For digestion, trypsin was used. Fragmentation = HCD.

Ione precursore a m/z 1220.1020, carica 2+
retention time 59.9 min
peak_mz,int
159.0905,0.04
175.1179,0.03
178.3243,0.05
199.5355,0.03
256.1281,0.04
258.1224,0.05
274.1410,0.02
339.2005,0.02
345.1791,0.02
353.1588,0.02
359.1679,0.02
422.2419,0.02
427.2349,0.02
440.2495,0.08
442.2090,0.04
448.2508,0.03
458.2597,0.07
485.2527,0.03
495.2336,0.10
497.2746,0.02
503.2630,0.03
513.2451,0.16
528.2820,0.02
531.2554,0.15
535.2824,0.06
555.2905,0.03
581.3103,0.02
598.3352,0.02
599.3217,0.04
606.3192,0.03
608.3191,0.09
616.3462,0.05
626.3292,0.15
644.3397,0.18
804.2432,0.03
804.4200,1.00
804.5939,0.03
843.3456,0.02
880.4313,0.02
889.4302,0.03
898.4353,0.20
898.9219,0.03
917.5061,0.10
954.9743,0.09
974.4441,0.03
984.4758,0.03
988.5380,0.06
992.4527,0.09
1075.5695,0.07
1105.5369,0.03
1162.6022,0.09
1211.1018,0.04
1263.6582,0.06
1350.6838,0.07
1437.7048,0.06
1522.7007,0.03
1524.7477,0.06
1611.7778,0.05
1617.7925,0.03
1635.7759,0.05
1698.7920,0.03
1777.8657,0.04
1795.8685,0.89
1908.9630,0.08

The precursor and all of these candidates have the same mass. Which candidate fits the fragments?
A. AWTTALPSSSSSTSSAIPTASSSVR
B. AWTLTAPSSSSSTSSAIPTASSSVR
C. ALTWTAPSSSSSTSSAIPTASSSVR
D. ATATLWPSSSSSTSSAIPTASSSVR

A fits best. b and y ions that find a matching peak: 25 for A, 23 for B, 21 for C and 22 for D.

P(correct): 0.99
Ion assignments:
* 175.1179 = y1 +R
* 448.2508 = y4 +SSV
* 535.2824 = y5 +S
* 606.3192 = y6 +A
* 804.4200 = y8 +PT
* 917.5061 = y9 +I
* 988.5380 = y10 +A
* 1075.5695 = y11 +S
* 1162.6022 = y12 +S
* 1263.6582 = y13 +T
* 1350.6838 = y14 +S
* 1437.7048 = y15 +S
* 1524.7477 = y16 +S
* 1611.7778 = y17 +S
* 1698.7920 = y18 +S
* 1795.8685 = y19 +P
* 898.4353 = y19 2+
* 1908.9630 = y20 +L
* 954.9743 = y20 2+
* 258.1224 = b2 +AW
* 359.1679 = b3 +T
* 531.2554 = b5 +TA
* 644.3397 = b6 +L
* 1522.7007 = b16
* 1635.7759 = b17 +I
* 1777.8657 = y19-H2O
* 889.4302 = y19-H2O 2+
* 442.2090 = b4-H2O
* 513.2451 = b5-H2O
* 626.3292 = b6-H2O
* 984.4758 = b10-H2O
* 1617.7925 = b17-H2O
* 503.2630 = a5
* 616.3462 = a6
* 1211.1018 = precursor-H2O 2+
* 256.1281 = internal TTA-H2O
* 274.1410 = internal TTA
* 159.0905 = Imm-W